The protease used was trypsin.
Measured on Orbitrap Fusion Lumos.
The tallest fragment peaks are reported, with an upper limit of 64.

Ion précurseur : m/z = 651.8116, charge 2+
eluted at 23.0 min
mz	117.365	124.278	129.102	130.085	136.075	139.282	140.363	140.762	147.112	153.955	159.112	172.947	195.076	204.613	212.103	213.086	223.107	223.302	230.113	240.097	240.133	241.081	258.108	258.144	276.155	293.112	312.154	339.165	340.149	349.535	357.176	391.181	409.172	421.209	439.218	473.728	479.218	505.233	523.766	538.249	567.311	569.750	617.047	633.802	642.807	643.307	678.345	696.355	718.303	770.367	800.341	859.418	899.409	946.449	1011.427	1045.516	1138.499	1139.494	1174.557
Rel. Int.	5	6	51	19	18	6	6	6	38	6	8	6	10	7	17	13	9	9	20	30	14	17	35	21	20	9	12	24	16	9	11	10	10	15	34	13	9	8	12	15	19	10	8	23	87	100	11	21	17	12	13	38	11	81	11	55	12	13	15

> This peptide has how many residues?
Number of residues: 10.

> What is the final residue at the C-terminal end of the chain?
It is lysine (K).

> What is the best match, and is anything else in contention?
QEVSYEKYEK - 0.99

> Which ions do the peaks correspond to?
129.102 y1-H2O
130.085 y1-NH3
136.075 imm. Y
147.112 y1
230.113 a2
240.097 b2-H2O
241.081 b2-NH3
258.108 b2
258.144 y2-H2O
276.155 y2
293.112 int(YE)
339.165 b3-H2O
340.149 b3-NH3
357.176 b3
421.209 y3-H2O
439.218 y3
473.728 y7++
505.233 b8-H2O++
567.311 y4
569.750 b9-H2O++
642.807 precursor-H2O++
643.307 precursor-H2O++ isotope
678.345 y5-H2O
696.355 y5
718.303 b6-H2O
859.418 y6
946.449 y7
1045.516 y8
1138.499 b9-H2O
1139.494 b9-NH3
1174.557 y9

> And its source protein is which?
Peptidoglycan glycosyltransferase (Fjoh_1805, A5FIX8), residues 599 to 608.